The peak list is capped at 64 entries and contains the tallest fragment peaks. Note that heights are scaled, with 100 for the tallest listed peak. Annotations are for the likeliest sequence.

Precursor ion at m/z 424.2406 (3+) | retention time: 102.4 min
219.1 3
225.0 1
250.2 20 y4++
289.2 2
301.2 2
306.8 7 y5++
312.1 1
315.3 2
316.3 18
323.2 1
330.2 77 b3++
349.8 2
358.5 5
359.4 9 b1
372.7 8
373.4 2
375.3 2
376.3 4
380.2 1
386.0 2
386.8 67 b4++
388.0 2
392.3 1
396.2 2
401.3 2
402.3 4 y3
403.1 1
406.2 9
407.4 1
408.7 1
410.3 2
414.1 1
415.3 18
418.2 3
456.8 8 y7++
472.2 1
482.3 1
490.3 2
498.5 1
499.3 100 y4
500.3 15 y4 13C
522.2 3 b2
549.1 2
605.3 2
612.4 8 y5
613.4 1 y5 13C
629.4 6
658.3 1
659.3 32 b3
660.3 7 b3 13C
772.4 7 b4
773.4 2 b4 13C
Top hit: (+229.16)-EYHLPINR (prob. 0.99)
Mods: a TMT 6/10/11-plex tag on the N-terminus; Theoretical neutral mass: 1269.7033 Da; Error: -2.6 ppm; Explained intensity: 76%; Bond coverage: 5 of 7; Source protein: Galactose mutarotase (Galm, Q66HG4); Species: Rattus norvegicus; Observed mass: 1269.700 Da; Stretches of unproven order: I6-R8

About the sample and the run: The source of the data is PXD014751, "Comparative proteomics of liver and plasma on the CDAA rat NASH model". Origin (species): Rattus norvegicus. Recorded for this sample: strain: Han Wistar (RjHan:WI); time: 12 weeks on diet; diet: CDAA and CSAA animals mixed in one TMT plex. The protease used was trypsin. Fragmentation: CID; instrument: Orbitrap Fusion Lumos. Low-resolution MS/MS; allow 0.5 m/z on fragment masses.